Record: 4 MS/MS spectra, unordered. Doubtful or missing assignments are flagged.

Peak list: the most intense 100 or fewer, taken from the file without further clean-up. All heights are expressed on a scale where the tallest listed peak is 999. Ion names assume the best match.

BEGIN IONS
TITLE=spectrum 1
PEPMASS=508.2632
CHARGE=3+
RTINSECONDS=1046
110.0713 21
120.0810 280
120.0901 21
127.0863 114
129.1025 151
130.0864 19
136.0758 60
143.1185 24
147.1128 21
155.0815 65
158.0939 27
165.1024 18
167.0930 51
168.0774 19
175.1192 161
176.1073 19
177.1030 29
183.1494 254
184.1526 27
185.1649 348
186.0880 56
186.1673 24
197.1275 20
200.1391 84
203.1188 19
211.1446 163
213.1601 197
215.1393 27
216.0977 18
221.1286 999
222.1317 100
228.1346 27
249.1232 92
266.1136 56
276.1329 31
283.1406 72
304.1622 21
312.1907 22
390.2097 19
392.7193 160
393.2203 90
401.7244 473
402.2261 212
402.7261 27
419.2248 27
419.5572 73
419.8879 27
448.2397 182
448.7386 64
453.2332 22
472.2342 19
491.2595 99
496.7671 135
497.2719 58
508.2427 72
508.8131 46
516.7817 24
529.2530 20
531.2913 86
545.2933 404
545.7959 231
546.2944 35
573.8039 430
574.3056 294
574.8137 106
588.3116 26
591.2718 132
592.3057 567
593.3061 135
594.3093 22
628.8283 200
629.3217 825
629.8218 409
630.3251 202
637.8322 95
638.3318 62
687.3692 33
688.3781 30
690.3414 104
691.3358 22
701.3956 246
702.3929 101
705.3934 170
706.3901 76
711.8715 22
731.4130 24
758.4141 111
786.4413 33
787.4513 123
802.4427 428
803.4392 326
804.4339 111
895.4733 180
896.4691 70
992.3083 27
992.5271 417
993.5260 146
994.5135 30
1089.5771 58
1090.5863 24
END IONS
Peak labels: 110.0713 [imm H] | 120.0810 [imm F] | 127.0863 [int GP-28] | 155.0815 [int GP] | 158.0939 [y1-17] | 175.1192 [y1] | 186.0880 [int QG] | 200.1391 [int QV-28] | 221.1286 [a2] | 222.1317 [a2 isotope] | 228.1346 [int QV] | 249.1232 [b2] | 276.1329 [int FQ] | 283.1406 [int QGP] | 304.1622 [y2] | 448.2397 [y7(2+)] | 448.7386 [y7(2+) isotope] | 496.7671 [y8(2+)] | 497.2719 [y8(2+) isotope] | 531.2913 [y4] | 545.2933 [y9(2+)] | 545.7959 [y9(2+) isotope] | 546.2944 [y9(2+) 2nd isotope] | 573.8039 [y10(2+)] | 574.3056 [y10(2+) isotope] | 628.8283 [y11-18(2+)] | 629.3217 [y11-17(2+)] | 629.8218 [y11-17(2+) isotope] | 630.3251 [y11-17(2+) 2nd isotope] | 637.8322 [y11(2+)] | 638.3318 [y11(2+) isotope] | 701.3956 [y6] | 702.3929 [y6 isotope] | 895.4733 [y7] | 896.4691 [y7 isotope] | 992.5271 [y8] | 993.5260 [y8 isotope] | 1089.5771 [y9] | 1090.5863 [y9 isotope]
Suggested sequence: TFQGPPH[Carbamidomethyl]GIQVER (confidence 45%); or TFQGPPHGIQVE[Carbamidomethyl]R (confidence 10%)
Precursor neutral mass: 1521.768 Da

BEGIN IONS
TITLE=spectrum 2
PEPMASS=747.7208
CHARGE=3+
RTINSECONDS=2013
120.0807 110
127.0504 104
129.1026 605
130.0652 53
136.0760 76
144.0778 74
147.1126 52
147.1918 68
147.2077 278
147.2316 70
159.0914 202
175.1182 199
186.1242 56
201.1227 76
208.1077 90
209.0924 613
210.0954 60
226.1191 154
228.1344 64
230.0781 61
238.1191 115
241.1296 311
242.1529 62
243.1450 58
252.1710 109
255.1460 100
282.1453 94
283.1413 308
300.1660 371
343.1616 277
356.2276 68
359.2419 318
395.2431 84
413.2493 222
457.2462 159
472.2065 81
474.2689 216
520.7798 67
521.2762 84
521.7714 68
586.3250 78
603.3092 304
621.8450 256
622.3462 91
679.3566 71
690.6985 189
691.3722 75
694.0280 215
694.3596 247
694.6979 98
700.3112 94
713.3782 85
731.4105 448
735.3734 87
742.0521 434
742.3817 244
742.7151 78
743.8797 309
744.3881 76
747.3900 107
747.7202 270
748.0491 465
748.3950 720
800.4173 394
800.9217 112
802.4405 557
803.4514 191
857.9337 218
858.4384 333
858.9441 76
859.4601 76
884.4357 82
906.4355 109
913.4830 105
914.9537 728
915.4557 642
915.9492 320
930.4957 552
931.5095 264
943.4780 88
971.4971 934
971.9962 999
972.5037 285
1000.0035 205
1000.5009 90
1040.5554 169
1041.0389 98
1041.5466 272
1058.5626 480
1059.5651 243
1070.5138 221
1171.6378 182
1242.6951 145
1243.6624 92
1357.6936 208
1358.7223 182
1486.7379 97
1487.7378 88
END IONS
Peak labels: 144.0778 [a1] | 175.1182 [y1] | 228.1344 [int LN] | 230.0781 [int ND] | 255.1460 [b4-18(2+)] | 283.1413 [b2-17] | 300.1660 [b2] | 343.1616 [int LND] | 356.2276 [int KLN] | 359.2419 [y3] | 395.2431 [b3-18] | 413.2493 [b3] | 457.2462 [y4-17] | 472.2065 [int NDLE] | 474.2689 [y4] | 520.7798 [y9-18(2+)] | 521.2762 [y9-17(2+)] | 586.3250 [y10(2+)] | 603.3092 [y5] | 621.8450 [y11(2+)] | 622.3462 [y11(2+) isotope] | 679.3566 [y12(2+)] | 690.6985 [y18(3+)] | 731.4105 [y6] | 735.3734 [y13-17(2+)] | 742.0521 [prec-17(3+)] | 742.3817 [prec-17(3+) isotope] | 742.7151 [prec-17(3+) 2nd isotope] | 743.8797 [y13(2+)] | 744.3881 [y13(2+) isotope] | 747.7202 [prec(3+)] | 748.0491 [prec(3+) isotope] | 800.4173 [y14(2+)] | 800.9217 [y14(2+) isotope] | 802.4405 [y7] | 857.9337 [y15(2+)] | 858.4384 [y15(2+) isotope] | 858.9441 [y15(2+) 2nd isotope] | 884.4357 [b7] | 906.4355 [y16-17(2+)] | 913.4830 [y8-17] | 914.9537 [y16(2+)] | 915.4557 [y16(2+) isotope] | 915.9492 [y16(2+) 2nd isotope] | 930.4957 [y8] | 971.4971 [y17(2+)] | 971.9962 [y17(2+) isotope] | 972.5037 [y17(2+) 2nd isotope] | 1040.5554 [y9-18] | 1041.5466 [y9-17] | 1058.5626 [y9] | 1059.5651 [y9 isotope] | 1070.5138 [b9] | 1171.6378 [y10] | 1242.6951 [y11] | 1357.6936 [y12] | 1486.7379 [y13] | 1487.7378 [y13 isotope]
Suggested sequence: [Carbamidomethyl]-NKLNDLEDALQQAKEDLAR (confidence 50%); or NK[Carbamidomethyl]LNDLEDALQQAKEDLAR (confidence 25%)
Precursor neutral mass: 2240.141 Da

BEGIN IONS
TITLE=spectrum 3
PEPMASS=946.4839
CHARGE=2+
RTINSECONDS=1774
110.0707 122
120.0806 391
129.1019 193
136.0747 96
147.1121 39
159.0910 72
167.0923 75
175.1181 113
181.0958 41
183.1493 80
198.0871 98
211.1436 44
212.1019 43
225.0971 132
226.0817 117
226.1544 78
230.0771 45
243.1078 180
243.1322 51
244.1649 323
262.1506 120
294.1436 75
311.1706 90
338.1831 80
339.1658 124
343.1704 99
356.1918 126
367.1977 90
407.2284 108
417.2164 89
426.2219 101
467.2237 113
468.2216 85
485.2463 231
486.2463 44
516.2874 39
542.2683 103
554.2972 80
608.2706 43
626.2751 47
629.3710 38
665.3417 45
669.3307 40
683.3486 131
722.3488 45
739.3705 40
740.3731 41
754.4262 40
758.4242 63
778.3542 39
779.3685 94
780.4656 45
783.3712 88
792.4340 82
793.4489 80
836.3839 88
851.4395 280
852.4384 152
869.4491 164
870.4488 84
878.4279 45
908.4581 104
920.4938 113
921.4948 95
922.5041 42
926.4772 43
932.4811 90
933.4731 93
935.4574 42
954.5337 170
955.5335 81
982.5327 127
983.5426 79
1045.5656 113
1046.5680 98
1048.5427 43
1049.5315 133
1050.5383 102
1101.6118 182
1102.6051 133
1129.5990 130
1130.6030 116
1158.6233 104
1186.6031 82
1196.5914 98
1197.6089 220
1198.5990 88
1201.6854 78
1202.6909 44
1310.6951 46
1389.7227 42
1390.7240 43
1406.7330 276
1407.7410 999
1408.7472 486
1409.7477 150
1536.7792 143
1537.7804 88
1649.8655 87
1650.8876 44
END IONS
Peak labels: none
Suggested sequence: none found
Precursor neutral mass: 1890.953 Da

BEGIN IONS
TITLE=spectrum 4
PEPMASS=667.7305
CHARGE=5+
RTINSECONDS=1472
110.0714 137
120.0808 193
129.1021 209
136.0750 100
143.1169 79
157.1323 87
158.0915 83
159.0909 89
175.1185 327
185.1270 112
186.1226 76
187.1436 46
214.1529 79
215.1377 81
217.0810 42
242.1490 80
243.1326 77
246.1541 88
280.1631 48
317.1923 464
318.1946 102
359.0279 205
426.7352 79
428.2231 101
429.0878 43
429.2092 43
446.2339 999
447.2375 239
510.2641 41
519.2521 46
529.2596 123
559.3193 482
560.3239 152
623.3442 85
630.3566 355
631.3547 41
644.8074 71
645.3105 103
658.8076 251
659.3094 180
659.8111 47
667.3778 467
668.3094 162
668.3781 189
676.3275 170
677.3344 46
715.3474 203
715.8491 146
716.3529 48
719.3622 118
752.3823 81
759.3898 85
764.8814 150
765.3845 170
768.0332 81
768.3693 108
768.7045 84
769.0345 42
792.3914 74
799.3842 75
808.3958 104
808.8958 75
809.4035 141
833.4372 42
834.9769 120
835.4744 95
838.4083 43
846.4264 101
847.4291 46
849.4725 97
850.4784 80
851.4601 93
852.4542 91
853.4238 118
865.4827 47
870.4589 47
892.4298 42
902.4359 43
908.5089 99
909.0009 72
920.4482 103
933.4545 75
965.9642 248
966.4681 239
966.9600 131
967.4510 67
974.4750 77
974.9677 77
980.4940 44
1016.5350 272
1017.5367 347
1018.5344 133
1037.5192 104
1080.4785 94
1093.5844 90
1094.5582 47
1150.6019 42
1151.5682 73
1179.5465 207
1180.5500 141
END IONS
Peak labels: 110.0714 [imm H] | 120.0808 [imm F] | 157.1323 [int AL-28] | 158.0915 [y1-17] | 159.0909 [imm W] | 175.1185 [y1] | 185.1270 [int AL] | 186.1226 [b2] | 215.1377 [int LE-28] | 217.0810 [int SE] | 243.1326 [int LE] | 246.1541 [y2] | 280.1631 [y5(2+)] | 317.1923 [y3] | 318.1946 [y3 isotope] | 428.2231 [y4-18] | 429.2092 [y4-17] | 446.2339 [y4] | 447.2375 [y4 isotope] | 510.2641 [b13(3+)] | 529.2596 [b5] | 559.3193 [y5] | 560.3239 [y5 isotope] | 630.3566 [y6] | 631.3547 [y6 isotope] | 658.8076 [b11(2+)] | 659.3094 [b11(2+) isotope] | 659.8111 [b11(2+) 2nd isotope] | 676.3275 [b6] | 677.3344 [b6 isotope] | 715.3474 [b12(2+)] | 715.8491 [b12(2+) isotope] | 716.3529 [b12(2+) 2nd isotope] | 759.3898 [y7] | 764.8814 [b13(2+)] | 765.3845 [b13(2+) isotope] | 768.0332 [b19(3+)] | 768.3693 [b19(3+) isotope] | 768.7045 [b19(3+) 2nd isotope] | 769.0345 [b19(3+) 3rd isotope] | 799.3842 [b14-18(2+)] | 808.3958 [b14(2+)] | 808.8958 [b14(2+) isotope] | 809.4035 [b14(2+) 2nd isotope] | 846.4264 [y8] | 847.4291 [y8 isotope] | 892.4298 [b15-18(2+)] | 902.4359 [b8-18] | 920.4482 [b8] | 933.4545 [y9] | 965.9642 [b16(2+)] | 966.4681 [b16(2+) isotope] | 1080.4785 [b9] | 1179.5465 [b10] | 1180.5500 [b10 isotope]
Suggested sequence: KGVDEFPFC[Carbamidomethyl]VHLVSWEKENVSSEALEAAR with an M+1 precursor (confidence 98%)
Modified residues: carbamidomethylation on C9
Cleavages seen: 21 of 28
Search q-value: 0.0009
Precursor neutral mass: 3333.616 Da (M+1 peak)
Residues the ladder does not order: K1-G2, V3-E5, P7-F8, W15-E16, K17-N19

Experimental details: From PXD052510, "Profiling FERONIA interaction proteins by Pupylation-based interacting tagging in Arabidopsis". The sample was prepared from Arabidopsis thaliana. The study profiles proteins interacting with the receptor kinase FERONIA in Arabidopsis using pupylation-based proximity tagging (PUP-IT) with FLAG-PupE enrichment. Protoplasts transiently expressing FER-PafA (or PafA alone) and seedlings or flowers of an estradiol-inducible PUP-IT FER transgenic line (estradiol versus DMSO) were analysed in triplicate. Anti-FLAG immunoprecipitation of pupylated proteins, SDS-PAGE, in-gel trypsin digestion, C18 tip cleanup; Easy-nLC 1200 C18 42-min gradient, Orbitrap Fusion Lumos DDA, label-free quantification in Proteome Discoverer 2.2. Experimental condition: strain: Col-0; extract: anti-FLAG immunoprecipitation of pupylated proteins. Protein cleavage by trypsin. Fragmentation: HCD; instrument: Orbitrap Fusion Lumos.